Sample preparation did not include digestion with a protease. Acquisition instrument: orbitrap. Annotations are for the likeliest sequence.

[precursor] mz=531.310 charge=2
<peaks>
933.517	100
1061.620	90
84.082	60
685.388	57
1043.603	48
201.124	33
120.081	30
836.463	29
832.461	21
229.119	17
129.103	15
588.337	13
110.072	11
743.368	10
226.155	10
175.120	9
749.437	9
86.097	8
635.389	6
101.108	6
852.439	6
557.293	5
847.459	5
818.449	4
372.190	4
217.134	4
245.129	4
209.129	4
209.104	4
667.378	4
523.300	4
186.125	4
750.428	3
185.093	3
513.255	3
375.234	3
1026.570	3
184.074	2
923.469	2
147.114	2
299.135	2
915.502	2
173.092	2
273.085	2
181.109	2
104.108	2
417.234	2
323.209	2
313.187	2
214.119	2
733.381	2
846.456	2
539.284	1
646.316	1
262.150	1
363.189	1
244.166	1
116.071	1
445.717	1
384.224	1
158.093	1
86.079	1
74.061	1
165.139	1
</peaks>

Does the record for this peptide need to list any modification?
No, there is none to report.

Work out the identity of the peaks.
933.517: y8, 84.082: imm. K-NH3, 120.081: imm. F, 836.463: y7, 226.155: b2, 175.120: y1, 749.437: y6, 86.097: imm. L/I, 635.389: y5, 101.108: a1, 818.449: y7-H2O, 209.129: b2-NH3, 375.234: y3, 299.135: PSN internal, 915.502: y8-H2O, 313.187: b3, 214.119: b4(2+), 262.150: y2, 158.093: y1-NH3

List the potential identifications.
KPSNIFISR (99%)

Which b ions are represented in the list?
b2, b3 and b4.